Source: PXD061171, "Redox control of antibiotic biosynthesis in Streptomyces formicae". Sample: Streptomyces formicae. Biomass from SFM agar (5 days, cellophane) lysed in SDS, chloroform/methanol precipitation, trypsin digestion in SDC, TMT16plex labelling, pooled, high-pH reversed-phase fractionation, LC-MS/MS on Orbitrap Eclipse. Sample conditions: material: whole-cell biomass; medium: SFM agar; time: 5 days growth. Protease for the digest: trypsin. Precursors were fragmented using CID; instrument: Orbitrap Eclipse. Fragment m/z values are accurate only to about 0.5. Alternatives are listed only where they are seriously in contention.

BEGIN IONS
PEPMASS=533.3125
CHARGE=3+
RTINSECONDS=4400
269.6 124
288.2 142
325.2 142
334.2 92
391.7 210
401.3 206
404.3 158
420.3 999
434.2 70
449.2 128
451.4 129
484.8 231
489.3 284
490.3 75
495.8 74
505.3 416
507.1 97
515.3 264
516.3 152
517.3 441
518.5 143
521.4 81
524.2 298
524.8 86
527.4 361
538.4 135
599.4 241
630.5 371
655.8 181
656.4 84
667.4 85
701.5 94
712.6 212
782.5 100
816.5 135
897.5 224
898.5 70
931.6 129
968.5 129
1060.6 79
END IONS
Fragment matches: 288.2 y2 +IR | 401.3 y3 +L | 538.4 y4 +H | 667.4 y5 +E | 334.2 y5++ | 782.5 y6 +D | 391.7 y6++ | 897.5 y7 +D | 449.2 y7++ | 968.5 y8 +A | 484.8 y8++ | 404.3 b1 +(+304.21)-V | 517.3 b2 +L | 630.5 b3 +L | 701.5 b4 +A | 816.5 b5 +D | 931.6 b6 +D | 1060.6 b7 +E | 599.4 b8++ +H | 655.8 b9++ +L | 712.6 b10++ +I | 521.4 y4-NH3 | 325.2 y5-H2O++ | 527.4 parent-H2O+++ | 518.5 b2 13C | 898.5 y7 13C
Interpretation: (+304.21)-VLLADDEHLIR [almost certain]
Matched intensity: 59%
Precursor neutral mass: 1596.916 Da
Order not fixed by the main ion series: none